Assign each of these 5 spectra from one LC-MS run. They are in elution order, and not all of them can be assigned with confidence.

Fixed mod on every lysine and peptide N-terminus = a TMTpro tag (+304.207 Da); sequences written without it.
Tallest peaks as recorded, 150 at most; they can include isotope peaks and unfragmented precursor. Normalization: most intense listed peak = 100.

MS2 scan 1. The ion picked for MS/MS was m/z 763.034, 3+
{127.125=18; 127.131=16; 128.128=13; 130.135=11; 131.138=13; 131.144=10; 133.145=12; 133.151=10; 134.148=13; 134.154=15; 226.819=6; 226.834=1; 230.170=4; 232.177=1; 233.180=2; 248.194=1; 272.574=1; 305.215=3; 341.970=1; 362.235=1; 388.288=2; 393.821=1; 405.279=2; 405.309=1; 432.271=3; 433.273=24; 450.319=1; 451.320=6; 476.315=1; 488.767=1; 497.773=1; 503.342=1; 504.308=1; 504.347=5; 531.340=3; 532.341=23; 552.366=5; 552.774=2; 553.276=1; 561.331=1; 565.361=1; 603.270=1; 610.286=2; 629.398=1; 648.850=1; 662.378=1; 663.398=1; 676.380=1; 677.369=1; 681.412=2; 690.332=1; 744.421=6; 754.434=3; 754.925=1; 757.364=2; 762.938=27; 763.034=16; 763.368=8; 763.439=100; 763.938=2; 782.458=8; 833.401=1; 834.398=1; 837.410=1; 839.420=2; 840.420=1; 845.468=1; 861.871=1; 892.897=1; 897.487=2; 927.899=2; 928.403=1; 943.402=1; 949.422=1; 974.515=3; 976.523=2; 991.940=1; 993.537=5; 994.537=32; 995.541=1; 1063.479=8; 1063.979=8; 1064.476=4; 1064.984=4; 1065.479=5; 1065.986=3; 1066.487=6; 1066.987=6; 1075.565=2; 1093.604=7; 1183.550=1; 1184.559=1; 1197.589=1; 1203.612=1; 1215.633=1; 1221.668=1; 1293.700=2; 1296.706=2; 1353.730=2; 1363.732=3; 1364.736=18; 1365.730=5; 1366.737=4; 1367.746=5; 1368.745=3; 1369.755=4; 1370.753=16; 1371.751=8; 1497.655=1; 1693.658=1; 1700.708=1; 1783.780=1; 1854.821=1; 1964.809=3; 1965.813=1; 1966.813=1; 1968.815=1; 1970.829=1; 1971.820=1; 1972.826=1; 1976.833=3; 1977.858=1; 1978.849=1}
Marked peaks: nothing assigned
Proposed sequence: unassigned

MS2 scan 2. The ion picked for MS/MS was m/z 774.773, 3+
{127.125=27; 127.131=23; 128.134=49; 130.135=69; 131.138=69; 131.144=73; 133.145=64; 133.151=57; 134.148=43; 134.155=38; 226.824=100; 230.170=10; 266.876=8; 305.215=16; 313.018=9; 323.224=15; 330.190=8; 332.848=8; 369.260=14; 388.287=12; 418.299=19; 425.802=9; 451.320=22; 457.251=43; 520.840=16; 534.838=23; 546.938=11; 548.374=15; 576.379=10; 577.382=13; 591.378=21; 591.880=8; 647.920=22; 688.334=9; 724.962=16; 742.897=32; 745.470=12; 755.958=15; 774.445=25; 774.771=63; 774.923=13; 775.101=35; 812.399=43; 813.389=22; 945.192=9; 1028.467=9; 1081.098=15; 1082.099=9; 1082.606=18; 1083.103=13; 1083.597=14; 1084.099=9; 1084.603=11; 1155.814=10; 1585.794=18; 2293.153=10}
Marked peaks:
457.251  y4
812.399  y8
1028.467  y10 +TN(+0.98)
1585.794  y15
369.260  b1(2+) +K
534.838  b4(2+) +PSF
591.378  b5(2+) +L
647.920  b6(2+) +I
755.958  b8(2+) +TN(+0.98)
774.771  precursor(3+)
305.215  whole tag
127.125  reporter
127.131  reporter
128.134  reporter
130.135  reporter
131.138  reporter
131.144  reporter
133.145  reporter
133.151  reporter
134.148  reporter
134.155  reporter
591.880  b5(2+) M+1
775.101  precursor(3+) M+1
Proposed sequence: KPSFLITN(+0.98)PGSNQGPR [probable, 85%] or KPSFLITNPGSN(+0.98)QGPR [outside chance, 5%]
Theoretical neutral mass: 2321.2989 Da
Share of listed intensity explained: 61%

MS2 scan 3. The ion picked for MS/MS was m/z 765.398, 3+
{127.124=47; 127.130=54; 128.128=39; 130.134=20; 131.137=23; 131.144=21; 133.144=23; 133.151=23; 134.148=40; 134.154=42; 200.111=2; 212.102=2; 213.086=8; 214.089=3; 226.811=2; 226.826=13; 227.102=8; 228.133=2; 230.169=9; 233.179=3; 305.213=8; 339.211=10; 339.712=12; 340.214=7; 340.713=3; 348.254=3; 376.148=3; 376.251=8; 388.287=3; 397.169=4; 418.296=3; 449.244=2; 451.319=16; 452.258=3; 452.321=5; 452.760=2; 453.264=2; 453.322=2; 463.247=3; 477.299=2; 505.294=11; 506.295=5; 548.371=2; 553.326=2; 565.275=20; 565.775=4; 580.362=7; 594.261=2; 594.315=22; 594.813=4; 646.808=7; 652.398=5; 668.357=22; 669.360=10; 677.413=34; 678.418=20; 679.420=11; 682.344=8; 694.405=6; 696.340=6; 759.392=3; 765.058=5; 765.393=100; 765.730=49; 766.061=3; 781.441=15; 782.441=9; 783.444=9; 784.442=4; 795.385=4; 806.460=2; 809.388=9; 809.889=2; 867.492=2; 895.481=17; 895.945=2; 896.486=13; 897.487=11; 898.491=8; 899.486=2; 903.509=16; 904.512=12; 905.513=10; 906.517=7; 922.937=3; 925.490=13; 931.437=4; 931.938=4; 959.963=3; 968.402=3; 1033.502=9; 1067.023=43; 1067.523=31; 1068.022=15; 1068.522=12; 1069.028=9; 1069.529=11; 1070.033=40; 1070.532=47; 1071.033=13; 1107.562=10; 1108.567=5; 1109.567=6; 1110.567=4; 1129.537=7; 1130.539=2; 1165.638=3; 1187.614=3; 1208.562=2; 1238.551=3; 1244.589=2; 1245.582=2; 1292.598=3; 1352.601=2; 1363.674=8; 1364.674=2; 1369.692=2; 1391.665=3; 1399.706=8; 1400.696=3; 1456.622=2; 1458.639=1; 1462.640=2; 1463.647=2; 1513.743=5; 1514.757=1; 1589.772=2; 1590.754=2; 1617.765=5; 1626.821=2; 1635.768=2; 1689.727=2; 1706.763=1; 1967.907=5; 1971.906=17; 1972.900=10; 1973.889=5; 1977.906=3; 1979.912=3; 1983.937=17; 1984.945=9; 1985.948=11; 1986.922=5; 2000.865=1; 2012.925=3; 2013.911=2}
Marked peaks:
451.319  y1 +K
580.362  y2 +E
677.413  y3 +P
339.211  y3(2+)
806.460  y4 +E
903.509  y5 +P
452.258  y5(2+)
1165.638  y7 +YV
1399.706  y9 +PD(+21.98)
1513.743  y10 +N
1626.821  y11 +I
959.963  y13(2+) +EY
376.251  b1 +A
505.294  b2 +E
668.357  b3 +Y
781.441  b4 +I
895.481  b5 +N
1129.537  b7 +PD(+21.98)
1292.598  b8 +Y
1391.665  b9 +V
1617.765  b11 +PE
348.254  a1
477.299  a2
867.492  a5
1363.674  a9
1589.772  a11
759.392  precursor-H2O(3+)
765.393  precursor(3+)
305.213  whole tag
127.124  reporter
127.130  reporter
128.128  reporter
130.134  reporter
131.137  reporter
131.144  reporter
133.144  reporter
133.151  reporter
134.148  reporter
134.154  reporter
452.321  y1 M+1
452.760  y5(2+) M+1
453.322  y1 M+2
506.295  b2 M+1
669.360  b3 M+1
678.418  y3 M+1
679.420  y3 M+2
765.730  precursor(3+) M+1
766.061  precursor(3+) M+2
782.441  b4 M+1
896.486  b5 M+1
897.487  b5 M+2
898.491  b5 M+3
904.512  y5 M+1
905.513  y5 M+2
906.517  y5 M+3
1130.539  b7 M+1
1364.674  a9 M+1
1514.757  y10 M+1
Proposed sequence: AEYINPDYVPEPEK plus a sodium ion in place of a proton (+21.982 Da), site not determined [probable, 90%]
Species: Bdellovibrio bacteriovorus

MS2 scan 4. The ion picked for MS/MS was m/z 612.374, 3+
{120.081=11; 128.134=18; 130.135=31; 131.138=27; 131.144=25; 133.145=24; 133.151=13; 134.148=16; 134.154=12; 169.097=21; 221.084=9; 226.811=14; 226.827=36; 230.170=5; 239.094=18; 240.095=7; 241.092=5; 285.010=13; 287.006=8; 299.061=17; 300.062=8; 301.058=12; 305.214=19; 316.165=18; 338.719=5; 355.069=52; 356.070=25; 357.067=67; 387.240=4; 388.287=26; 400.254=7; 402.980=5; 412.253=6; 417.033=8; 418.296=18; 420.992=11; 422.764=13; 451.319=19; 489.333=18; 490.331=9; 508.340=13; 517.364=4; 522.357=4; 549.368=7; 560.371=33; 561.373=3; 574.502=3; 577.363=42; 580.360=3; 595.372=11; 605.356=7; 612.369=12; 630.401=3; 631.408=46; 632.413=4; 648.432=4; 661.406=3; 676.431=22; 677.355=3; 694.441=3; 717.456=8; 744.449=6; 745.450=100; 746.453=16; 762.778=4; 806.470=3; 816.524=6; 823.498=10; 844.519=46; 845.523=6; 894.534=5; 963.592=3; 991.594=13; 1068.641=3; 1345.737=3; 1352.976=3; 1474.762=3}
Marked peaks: nothing assigned
Proposed sequence: not identified

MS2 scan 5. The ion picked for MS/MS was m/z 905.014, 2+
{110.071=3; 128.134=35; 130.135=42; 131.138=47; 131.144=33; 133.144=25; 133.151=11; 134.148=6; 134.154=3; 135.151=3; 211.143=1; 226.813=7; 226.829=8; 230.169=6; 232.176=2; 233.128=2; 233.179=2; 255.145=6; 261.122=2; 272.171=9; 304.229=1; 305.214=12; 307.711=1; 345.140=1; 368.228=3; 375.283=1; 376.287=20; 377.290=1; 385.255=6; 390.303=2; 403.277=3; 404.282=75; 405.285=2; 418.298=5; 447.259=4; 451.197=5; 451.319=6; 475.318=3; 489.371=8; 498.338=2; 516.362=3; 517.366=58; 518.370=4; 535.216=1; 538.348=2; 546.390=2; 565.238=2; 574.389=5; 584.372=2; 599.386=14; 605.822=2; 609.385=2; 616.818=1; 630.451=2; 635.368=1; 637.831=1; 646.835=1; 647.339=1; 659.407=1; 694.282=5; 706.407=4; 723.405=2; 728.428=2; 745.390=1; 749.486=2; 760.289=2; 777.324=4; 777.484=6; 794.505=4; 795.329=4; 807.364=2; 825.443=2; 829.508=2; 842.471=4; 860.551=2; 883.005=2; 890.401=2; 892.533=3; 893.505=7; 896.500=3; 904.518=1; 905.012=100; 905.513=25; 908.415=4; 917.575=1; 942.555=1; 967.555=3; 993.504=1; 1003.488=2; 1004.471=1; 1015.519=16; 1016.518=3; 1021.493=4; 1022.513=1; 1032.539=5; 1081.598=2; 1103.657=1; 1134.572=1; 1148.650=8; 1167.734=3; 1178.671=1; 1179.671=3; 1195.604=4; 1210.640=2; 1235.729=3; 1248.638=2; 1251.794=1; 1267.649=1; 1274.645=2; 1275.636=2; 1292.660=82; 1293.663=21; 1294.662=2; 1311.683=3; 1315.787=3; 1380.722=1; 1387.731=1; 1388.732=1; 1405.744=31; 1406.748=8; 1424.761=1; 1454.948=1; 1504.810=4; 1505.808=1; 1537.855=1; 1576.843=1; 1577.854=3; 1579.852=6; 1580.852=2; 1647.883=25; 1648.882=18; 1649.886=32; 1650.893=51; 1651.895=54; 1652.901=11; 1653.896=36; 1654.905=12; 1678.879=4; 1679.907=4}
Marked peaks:
272.171  y2 +PR
385.255  y3 +L
498.338  y4 +I
599.386  y5 +T
728.428  y6 +E
842.471  y7 +N
1032.539  y8 +W(+3.99)
1195.604  y9 +Y
1292.660  y10 +P
646.835  y10(2+)
1405.744  y11 +I
404.282  b1 +V
517.366  b2 +I
777.484  b4 +PY
967.555  b5 +W(+3.99)
1081.598  b6 +N
1210.640  b7 +E
1311.683  b8 +T
1424.761  b9 +I
1537.855  b10 +L
255.145  y2-NH3
368.228  y3-NH3
825.443  y7-NH3
1015.519  y8-NH3
1274.645  y10-H2O
1275.636  y10-NH3
637.831  y10-H2O(2+)
1387.731  y11-H2O
376.287  a1
489.371  a2
749.486  a4
896.500  precursor-NH3(2+)
905.012  precursor(2+)
211.143  int IP
233.128  int PY-CO
261.122  int PY
345.140  int NET
451.197  int PYW(+3.99)
535.216  int W(+3.99)NET
565.238  int PYW(+3.99)N
694.282  int PYW(+3.99)NE
795.329  int PYW(+3.99)NET
305.214  whole tag
128.134  reporter
130.135  reporter
131.138  reporter
131.144  reporter
133.144  reporter
133.151  reporter
134.148  reporter
134.154  reporter
135.151  reporter
377.290  a1 M+1
405.285  b1 M+1
518.370  b2 M+1
647.339  y10(2+) M+1
905.513  precursor(2+) M+1
1016.518  y8-NH3 M+1
1293.663  y10 M+1
1294.662  y10 M+2
1388.732  y11-H2O M+1
1406.748  y11 M+1
Proposed sequence: VIPYW(+3.99)NETILPR [probable, 90%]
Theoretical neutral mass: 1808.0157 Da
Share of listed intensity explained: 65%

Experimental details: The digestion used trypsin. The measurements were made on Orbitrap Fusion Lumos.